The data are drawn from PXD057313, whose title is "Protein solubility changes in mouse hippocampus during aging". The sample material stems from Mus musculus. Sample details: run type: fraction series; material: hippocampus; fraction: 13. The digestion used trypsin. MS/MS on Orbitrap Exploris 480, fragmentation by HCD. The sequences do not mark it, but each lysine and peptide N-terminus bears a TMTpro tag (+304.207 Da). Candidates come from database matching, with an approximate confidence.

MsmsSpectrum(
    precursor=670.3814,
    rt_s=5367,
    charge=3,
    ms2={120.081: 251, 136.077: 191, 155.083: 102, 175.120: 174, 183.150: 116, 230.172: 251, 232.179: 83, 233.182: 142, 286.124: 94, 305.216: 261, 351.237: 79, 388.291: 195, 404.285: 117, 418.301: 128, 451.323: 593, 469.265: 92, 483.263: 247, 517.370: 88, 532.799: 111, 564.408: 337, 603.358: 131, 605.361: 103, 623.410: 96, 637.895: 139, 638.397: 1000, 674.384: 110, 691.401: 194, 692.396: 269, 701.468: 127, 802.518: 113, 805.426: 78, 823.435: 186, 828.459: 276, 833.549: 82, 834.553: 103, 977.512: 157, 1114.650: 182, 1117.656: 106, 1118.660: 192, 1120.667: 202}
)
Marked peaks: 451.323 is y1 +K; 564.408 is y2 +I; 701.468 is y3 +H; 351.237 is y3 2+; 802.518 is y4 +T; 605.361 is b3 +NSV; 692.396 is b4 +S; 823.435 is b5 +M; 977.512 is b7 +PG; 674.384 is b4-H2O; 805.426 is b5-H2O; 286.124 is int. MPG; 305.216 is tag ion
Candidates:
- NSVSMPGMVTHIK (confidence 99%)
Error: +6.4 ppm | Bond coverage: 8 of 12 | Residues the ladder does not order: N1-V3, P6-G7, M8-V9